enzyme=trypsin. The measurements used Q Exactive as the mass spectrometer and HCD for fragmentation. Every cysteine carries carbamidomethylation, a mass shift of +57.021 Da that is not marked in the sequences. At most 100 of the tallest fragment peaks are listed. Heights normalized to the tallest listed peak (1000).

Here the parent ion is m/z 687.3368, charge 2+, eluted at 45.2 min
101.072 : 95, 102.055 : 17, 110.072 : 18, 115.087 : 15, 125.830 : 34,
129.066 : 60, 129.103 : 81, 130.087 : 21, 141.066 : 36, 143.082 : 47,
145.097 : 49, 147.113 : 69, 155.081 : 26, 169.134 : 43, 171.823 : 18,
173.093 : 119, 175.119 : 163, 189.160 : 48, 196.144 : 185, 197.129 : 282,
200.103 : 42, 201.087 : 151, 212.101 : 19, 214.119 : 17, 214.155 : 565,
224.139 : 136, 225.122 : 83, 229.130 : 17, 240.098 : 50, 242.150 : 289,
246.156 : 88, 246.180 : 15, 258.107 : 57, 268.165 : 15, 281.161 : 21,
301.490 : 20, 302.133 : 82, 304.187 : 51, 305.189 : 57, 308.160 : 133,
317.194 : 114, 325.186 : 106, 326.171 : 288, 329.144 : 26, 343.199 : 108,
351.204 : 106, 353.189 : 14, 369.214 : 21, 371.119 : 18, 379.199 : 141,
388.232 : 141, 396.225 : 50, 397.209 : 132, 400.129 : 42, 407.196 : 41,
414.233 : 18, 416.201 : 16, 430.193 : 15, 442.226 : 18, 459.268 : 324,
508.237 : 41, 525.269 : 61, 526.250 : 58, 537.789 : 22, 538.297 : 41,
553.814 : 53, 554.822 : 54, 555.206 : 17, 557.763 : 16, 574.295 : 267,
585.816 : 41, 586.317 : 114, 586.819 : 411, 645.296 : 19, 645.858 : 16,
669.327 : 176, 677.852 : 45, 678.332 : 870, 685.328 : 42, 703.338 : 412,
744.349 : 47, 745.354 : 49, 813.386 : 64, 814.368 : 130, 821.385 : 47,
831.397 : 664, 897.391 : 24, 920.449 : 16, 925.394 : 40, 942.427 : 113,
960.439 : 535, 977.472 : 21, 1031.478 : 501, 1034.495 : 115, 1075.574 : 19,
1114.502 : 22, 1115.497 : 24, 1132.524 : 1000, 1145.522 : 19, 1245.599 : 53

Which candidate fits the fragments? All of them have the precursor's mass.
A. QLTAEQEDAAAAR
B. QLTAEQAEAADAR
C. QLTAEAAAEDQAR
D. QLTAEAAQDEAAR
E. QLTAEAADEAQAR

(A)

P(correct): 99%
Peak annotations: y1 (175.119), y2 (246.156), y3 (317.194), y4 (388.232), y5 (459.268), y6 (574.295), y7 (703.338), y8 (831.397), y8^2 (416.201), y9 (960.439), y10 (1031.478), y11 (1132.524), y12 (1245.599), b2 (242.150), b3 (343.199), b4 (414.233), y2-NH3 (229.130), y7-H2O (685.328), y8-H2O (813.386), y8-NH3 (814.368), y8-H2O^2 (407.196), y9-H2O (942.427), y11-NH3 (1115.497), y11-H2O^2 (557.763), b2-H2O (224.139), b2-NH3 (225.122), b3-H2O (325.186), b3-NH3 (326.171), b4-H2O (396.225), b4-NH3 (397.209), b5-H2O (525.269), b5-NH3 (526.250), b8-H2O (897.391), a1 (101.072), a2 (214.155), prec-H2O^2 (678.332), internal-AA-CO (115.087), internal-AA (143.082), internal-TA-CO (145.097), internal-TA-H2O (155.081), internal-TA (173.093), internal-AE (201.087), internal-AAA (214.119), internal-EQ-H2O (240.098), internal-EQ (258.107), internal-TAE (302.133), internal-AEQ (329.144), internal-TAEQ (430.193), immonium E (102.055)